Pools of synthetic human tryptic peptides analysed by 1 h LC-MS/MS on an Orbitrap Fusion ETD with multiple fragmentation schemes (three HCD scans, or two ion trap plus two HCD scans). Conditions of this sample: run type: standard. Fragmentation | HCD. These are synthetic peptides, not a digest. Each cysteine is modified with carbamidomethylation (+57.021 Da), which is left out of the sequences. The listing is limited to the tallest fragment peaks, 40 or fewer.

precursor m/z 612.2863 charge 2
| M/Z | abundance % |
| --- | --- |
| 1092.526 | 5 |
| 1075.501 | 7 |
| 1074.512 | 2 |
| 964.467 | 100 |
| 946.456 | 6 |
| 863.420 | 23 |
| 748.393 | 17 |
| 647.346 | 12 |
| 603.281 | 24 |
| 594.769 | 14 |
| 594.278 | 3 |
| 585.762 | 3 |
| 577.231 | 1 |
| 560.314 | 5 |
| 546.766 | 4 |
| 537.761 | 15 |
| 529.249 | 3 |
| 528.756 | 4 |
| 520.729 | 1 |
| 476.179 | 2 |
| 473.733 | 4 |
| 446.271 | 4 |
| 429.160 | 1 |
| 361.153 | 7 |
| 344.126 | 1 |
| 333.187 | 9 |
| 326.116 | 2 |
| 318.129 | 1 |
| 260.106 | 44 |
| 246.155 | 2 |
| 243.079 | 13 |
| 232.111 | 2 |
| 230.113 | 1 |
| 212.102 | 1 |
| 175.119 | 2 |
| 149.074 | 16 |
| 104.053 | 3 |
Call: MQTDTSNLSAR
Probability: 0.99
Alternative assignments: nothing close
Modified residues: none
Elemental formula: C47H82N16O20S
Theoretical neutral mass: 1222.5612 Da
Error: -2.6 ppm
Residues the ladder does not order: none
Ions assigned: 175.119 = y1; 246.155 = y2; 333.187 = y3; 446.271 = y4; 560.314 = y5; 647.346 = y6; 748.393 = y7; 863.420 = y8; 964.467 = y9; 1092.526 = y10; 546.766 = y10(2+); 260.106 = b2; 361.153 = b3; 476.179 = b4; 577.231 = b5; 946.456 = y9-H2O; 473.733 = y9-H2O(2+); 1074.512 = y10-H2O; 1075.501 = y10-NH3; 537.761 = y10-H2O(2+); 243.079 = b2-NH3; 344.126 = b3-NH3; 232.111 = a2; 603.281 = prec-H2O(2+); 212.102 = int QT-H2O; 230.113 = int QT; 318.129 = int TDT; 104.053 = immonium M